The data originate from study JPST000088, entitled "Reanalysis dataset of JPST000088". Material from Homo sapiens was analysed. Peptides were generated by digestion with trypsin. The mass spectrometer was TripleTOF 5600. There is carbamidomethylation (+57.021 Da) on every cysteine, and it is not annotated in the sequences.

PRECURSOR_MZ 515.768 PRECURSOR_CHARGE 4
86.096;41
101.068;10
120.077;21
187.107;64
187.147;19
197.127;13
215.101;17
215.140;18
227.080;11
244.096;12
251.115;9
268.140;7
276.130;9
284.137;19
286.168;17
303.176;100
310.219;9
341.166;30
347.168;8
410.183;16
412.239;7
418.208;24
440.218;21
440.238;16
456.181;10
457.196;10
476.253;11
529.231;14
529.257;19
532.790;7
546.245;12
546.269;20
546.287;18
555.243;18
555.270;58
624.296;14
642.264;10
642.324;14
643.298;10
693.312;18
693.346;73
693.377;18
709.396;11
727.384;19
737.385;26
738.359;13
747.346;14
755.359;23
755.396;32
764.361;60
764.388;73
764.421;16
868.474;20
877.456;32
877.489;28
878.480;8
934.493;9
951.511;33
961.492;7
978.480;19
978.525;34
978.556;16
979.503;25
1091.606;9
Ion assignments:
  86.096 Imm-L/I
  187.107 a2
  215.101 b2
  303.176 y2
  347.168 y5++
  418.208 y3
  529.231 y4-NH3
  546.269 y4
  546.287 y9++
  747.346 y6-NH3
  764.361 y6
  877.456 y7
  961.492 y8-NH3
  1091.606 y9
Possible sequences:
1) DVPWGVDSLITLAFQDQR (confidence 0.90)
PTMs: none; Monoisotopic mass: 2059.0375 Da; Protein: Fascin (FSCN1, Q16658); Protein positions: 168-185; Precursor neutral mass: 2059.043 Da; Residues the ladder does not order: D1-V2, P3-L9, I10-T11, Q17-R18